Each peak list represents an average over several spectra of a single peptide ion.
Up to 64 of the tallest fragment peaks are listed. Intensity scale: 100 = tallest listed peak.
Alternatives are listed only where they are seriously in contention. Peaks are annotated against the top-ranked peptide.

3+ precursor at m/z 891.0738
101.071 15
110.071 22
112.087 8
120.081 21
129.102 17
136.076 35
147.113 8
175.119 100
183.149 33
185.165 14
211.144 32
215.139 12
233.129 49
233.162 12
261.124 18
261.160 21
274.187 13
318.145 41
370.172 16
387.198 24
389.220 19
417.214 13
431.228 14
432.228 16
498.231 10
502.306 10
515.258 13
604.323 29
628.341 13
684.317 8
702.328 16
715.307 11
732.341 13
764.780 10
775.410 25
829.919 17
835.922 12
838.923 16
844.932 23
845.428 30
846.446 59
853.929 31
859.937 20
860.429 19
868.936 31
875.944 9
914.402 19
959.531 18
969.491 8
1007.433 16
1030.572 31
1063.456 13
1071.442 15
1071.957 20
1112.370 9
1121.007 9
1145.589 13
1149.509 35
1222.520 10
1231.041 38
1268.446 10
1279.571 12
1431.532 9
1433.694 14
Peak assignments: 175.119 = y1; 387.198 = y3; 515.258 = y4; 628.341 = y5; 775.410 = y6; 846.446 = y7; 959.531 = y8; 1030.572 = y9; 1145.589 = y10; 1433.694 = y12; 914.402 = y15^2; 1007.433 = y17^2; 1121.007 = y19^2; 1149.509 = y20^2; 1231.041 = y21^2; 1279.571 = y22^2; 211.144 = b2; 431.228 = b4; 370.172 = y3-NH3; 498.231 = y4-NH3; 1222.520 = y21-NH3^2; 183.149 = a2; 233.129 = int(PY-CO); 233.162 = int(FI-CO); 261.124 = int(PY); 261.160 = int(FI); 318.145 = int(PYG); 389.220 = int(FIQ); 417.214 = int(PYGV); 101.071 = imm Q; 112.087 = imm R-NH3; 120.081 = imm F; 136.076 = imm Y
Best candidate: LPYGVQADEQDC[Carbamidomethyl]QDAIAFIQPDR with a sodium ion in place of a proton (+21.982 Da); the site is not settled
Probability: 0.99
Protein's organism: Escherichia coli

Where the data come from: The sample is from Escherichia coli. Which fragmentation method? HCD.